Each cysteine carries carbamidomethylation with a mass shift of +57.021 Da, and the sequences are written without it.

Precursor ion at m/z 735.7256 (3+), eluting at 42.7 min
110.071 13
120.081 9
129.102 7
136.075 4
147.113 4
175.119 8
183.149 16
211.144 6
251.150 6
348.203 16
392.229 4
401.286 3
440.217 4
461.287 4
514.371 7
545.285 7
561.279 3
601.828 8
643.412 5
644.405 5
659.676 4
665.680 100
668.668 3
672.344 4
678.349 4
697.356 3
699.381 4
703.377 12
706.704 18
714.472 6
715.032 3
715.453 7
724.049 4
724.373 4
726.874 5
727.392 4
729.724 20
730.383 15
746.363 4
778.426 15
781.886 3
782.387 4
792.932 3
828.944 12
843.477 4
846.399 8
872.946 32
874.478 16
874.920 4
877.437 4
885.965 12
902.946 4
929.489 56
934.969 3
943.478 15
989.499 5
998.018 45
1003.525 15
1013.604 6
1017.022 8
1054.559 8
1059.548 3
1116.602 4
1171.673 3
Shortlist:
  PLHLCRGPGTLECAELLLR, firm, 99%
Modifications: only the fixed ones | Chemical formula: C95H161N29O27S2 | Precursor error: -0.4 ppm | Cleavages seen: 13 of 18 | Measured neutral mass: 2204.155 Da
Peak assignments:
110.071	immonium H
175.119	y1
183.149	a2
211.144	b2
251.150	int LH
348.203	b3
401.286	y3
461.287	b4
514.371	y4
545.285	b10^2+
601.828	b11^2+
643.412	y5
665.680	y17^3+
703.377	y18^3+
729.724	parent-H2O^3+
746.363	b13^2+
781.886	b14^2+
782.387	b14^2+ isotope
792.932	y14^2+
846.399	b15^2+
872.946	y15^2+
874.478	y7
902.946	b16^2+
929.489	y16^2+
989.499	y17-NH3^2+
998.018	y17^2+
1003.525	y8
1054.559	y18^2+
1116.602	y9

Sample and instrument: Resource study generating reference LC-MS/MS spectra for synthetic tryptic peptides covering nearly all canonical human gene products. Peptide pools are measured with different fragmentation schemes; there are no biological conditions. Sample details: run type: standard. Fragmentation: HCD. Origin: chemical peptide synthesis.